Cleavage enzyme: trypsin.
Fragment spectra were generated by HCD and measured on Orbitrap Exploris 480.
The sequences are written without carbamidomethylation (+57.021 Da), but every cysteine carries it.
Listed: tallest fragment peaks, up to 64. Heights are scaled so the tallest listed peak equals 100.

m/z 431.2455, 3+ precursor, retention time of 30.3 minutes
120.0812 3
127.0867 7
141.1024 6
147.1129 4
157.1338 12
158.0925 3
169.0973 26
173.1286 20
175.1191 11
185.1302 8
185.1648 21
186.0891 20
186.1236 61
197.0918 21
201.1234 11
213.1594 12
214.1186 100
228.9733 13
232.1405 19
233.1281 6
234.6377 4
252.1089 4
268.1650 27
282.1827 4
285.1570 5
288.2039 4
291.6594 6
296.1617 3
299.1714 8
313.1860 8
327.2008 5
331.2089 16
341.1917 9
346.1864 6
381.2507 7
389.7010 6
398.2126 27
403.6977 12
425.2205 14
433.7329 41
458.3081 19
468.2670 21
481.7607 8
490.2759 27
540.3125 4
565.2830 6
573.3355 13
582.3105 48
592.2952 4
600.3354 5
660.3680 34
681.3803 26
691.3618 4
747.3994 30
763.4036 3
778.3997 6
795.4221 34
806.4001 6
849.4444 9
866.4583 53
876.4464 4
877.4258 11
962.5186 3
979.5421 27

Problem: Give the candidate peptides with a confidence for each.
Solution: VNVLANVNHVGR, probability 99%

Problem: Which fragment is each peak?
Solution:
- 175.1191: y1
- 232.1405: y2
- 331.2089: y3
- 468.2670: y4
- 234.6377: y4^2+
- 582.3105: y5
- 291.6594: y5^2+
- 681.3803: y6
- 341.1917: y6^2+
- 795.4221: y7
- 398.2126: y7^2+
- 866.4583: y8
- 433.7329: y8^2+
- 979.5421: y9
- 490.2759: y9^2+
- 214.1186: b2
- 313.1860: b3
- 158.0925: y1-NH3
- 565.2830: y5-NH3
- 778.3997: y7-NH3
- 389.7010: y7-NH3^2+
- 425.2205: y8-NH3^2+
- 962.5186: y9-NH3
- 481.7607: y9-NH3^2+
- 197.0918: b2-NH3
- 296.1617: b3-NH3
- 186.1236: a2
- 157.1338: internal LA-CO
- 185.1302: internal LA
- 185.1648: internal VL-CO
- 186.0891: internal AN
- 213.1594: internal VL
- 252.1089: internal NH
- 285.1570: internal ANV
- 299.1714: internal LAN
- 327.2008: internal NVL